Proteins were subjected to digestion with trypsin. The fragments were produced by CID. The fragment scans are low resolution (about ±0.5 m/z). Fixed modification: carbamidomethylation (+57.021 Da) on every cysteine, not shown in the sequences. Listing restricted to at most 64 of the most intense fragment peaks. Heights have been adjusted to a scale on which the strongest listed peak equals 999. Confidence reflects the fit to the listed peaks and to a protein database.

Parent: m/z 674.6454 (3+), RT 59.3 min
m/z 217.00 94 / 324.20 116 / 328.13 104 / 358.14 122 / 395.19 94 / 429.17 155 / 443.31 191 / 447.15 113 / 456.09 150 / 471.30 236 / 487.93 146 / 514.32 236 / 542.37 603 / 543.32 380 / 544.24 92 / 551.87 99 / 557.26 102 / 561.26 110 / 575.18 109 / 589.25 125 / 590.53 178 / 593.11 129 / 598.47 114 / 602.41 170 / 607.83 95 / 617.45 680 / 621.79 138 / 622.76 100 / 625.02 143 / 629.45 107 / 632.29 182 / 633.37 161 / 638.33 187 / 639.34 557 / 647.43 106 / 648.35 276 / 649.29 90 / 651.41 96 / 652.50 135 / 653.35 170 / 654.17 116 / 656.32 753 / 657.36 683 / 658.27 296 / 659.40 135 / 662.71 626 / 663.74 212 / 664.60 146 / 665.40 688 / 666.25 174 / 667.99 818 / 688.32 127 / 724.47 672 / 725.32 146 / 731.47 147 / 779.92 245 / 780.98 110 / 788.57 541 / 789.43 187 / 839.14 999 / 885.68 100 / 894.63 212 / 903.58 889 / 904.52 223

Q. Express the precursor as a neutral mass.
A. It is 2020.914 Da, since (m/z − 1.00728) × 3 gives that value.

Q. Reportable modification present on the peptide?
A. Modifications to report: none.

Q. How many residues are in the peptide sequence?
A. It has 17 residues.

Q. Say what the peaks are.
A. [(561.26, "y5"), (487.93, "y8^2+"), (551.87, "y9^2+"), (617.45, "y10^2+"), (667.99, "y11^2+"), (724.47, "y12^2+"), (788.57, "y13^2+"), (839.14, "y14^2+"), (903.58, "y15^2+"), (217.00, "b2"), (447.15, "b4"), (575.18, "b5"), (688.32, "b6"), (731.47, "b12^2+"), (328.13, "b3-H2O"), (429.17, "b4-H2O"), (557.26, "b5-H2O")]

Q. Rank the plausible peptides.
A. TDETQITMQHFESAIDR [0.99]